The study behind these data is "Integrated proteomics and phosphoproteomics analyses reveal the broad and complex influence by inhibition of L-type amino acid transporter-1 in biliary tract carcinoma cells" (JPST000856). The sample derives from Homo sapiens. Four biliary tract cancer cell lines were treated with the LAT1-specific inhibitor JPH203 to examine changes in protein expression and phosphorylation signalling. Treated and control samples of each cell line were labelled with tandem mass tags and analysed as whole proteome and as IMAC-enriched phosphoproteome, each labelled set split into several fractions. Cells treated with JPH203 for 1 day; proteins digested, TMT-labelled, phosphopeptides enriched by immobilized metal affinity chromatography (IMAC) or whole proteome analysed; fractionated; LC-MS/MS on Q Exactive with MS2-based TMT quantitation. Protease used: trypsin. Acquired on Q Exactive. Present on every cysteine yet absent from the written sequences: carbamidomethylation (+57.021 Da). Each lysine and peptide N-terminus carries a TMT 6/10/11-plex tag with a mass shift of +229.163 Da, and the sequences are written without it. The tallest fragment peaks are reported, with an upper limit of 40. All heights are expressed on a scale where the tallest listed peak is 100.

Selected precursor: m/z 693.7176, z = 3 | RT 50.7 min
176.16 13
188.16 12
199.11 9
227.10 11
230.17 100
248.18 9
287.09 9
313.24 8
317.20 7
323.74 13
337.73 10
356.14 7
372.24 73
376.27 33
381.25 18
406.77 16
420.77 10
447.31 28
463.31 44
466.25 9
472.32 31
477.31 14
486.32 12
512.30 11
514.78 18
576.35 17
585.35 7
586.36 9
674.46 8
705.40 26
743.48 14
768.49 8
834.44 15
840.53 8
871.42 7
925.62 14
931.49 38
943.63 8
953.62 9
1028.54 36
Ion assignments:
376.27 y1
447.31 y2
576.35 y3
705.40 y4
834.44 y5
931.49 y6
466.25 y6 2+
1028.54 y7
514.78 y7 2+
317.20 b1
674.46 b2
337.73 b2 2+
743.48 b3-H3PO4
372.24 b3-H3PO4 2+
840.53 b4-H3PO4
420.77 b4-H3PO4 2+
953.62 b5-H3PO4
477.31 b5-H3PO4 2+
199.11 int. PE-CO
227.10 int. PE
356.14 int. PEE
230.17 intact tag
First choice: SKS[Phospho]PLPPEEEAK
Confidence in the match: 99%
Matched intensity: 67%
Bond coverage: 9 of 11
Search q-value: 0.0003
Neutral mass: 2078.131 Da